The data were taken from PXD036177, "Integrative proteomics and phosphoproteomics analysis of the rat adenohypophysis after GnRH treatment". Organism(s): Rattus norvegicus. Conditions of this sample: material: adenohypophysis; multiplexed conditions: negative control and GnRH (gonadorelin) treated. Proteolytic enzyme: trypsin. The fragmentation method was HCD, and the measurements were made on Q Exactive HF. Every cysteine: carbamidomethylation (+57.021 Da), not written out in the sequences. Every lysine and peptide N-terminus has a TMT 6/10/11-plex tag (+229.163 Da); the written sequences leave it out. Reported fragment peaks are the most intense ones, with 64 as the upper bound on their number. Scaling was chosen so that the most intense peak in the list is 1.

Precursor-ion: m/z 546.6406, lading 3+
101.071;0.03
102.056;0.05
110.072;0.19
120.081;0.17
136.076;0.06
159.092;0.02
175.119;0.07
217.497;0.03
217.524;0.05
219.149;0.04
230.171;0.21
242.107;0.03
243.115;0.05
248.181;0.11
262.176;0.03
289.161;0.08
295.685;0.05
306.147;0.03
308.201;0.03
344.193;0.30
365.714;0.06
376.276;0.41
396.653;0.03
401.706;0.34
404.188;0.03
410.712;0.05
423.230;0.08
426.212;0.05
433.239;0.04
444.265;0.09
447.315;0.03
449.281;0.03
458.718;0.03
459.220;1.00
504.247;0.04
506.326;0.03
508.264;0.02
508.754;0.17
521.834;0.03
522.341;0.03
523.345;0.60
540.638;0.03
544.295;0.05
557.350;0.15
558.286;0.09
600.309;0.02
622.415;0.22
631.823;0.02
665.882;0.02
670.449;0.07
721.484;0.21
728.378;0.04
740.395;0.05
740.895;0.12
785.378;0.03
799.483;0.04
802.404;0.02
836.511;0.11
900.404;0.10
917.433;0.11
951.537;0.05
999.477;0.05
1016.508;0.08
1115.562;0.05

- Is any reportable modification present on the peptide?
  No reportable modification.

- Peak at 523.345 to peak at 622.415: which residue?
  Subtraction gives 99.070, which matches the residue mass of valine (V) (99.068).

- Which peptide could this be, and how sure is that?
  1) RWDDDVVFK	99%

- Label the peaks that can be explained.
  459.220 b5++, 523.345 y2, 376.276 y1, 401.706 b4++, 344.193 b3++, 622.415 y3, 721.484 y4, 230.171 cleaved tag, 508.754 b6++, 120.081 immonium F, 917.433 b5, 836.511 y5, 900.404 b5-NH3, 558.286 b7++, 1016.508 b6, 951.537 y6, 1115.562 b7, 999.477 b6-NH3, 262.176 y2++, 785.378 b4-NH3, 540.638 precursor-H2O+++, 802.404 b4, 631.823 b8++, 159.092 immonium W

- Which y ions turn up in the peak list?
  y1, y2, y3, y4, y5 and y6.

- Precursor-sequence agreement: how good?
  Calculated m/z: 546.6399; error: +1.3 ppm.

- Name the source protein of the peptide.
  Spliceosome-associated protein CWC15 homolog (Cwc15, Q5BJP2), residues 187 to 195.

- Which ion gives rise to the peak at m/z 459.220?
  m/z 459.220 corresponds to b5++, i.e. the first 5 residues (RWDDD), charge 2+.